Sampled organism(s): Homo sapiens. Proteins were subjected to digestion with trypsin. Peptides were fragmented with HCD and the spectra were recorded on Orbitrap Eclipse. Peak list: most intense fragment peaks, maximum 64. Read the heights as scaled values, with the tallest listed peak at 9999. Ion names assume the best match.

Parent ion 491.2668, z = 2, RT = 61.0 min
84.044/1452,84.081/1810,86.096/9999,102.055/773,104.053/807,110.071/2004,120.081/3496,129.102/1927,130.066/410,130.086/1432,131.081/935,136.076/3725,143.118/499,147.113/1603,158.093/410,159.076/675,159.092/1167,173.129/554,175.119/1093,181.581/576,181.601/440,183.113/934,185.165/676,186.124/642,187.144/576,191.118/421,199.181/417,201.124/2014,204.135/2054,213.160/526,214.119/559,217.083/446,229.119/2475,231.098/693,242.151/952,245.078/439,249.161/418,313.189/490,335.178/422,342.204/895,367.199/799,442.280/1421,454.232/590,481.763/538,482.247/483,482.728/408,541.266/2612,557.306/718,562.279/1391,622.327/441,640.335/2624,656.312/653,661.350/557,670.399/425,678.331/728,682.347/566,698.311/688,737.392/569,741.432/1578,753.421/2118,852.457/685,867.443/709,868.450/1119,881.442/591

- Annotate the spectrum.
  K-NH3 immonium: 84.08
L/I immonium: 86.10
y1-H2O: 129.10
y1-NH3: 130.09
Y immonium: 136.08
y1: 147.11
int IV-CO: 185.17
y2-H2O: 186.12
a2: 201.12
y2: 204.14
int IV: 213.16
b2: 229.12
b3: 342.20
y3: 367.20
y4: 454.23
y5: 541.27
y6-H2O: 622.33
y6: 640.34
y7: 753.42
y8: 868.45

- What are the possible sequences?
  {"LDIVSSYGK": "99%"}

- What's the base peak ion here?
  m/z: 86.096 | Ion: L/I immonium | Description: the immonium ion of leucine or isoleucine

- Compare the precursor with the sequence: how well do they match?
  Error in ppm: +1.2 (calculated m/z 491.2662).

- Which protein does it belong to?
  Beta-hexosaminidase subunit alpha (HEXA, P06865), residues 360 to 368.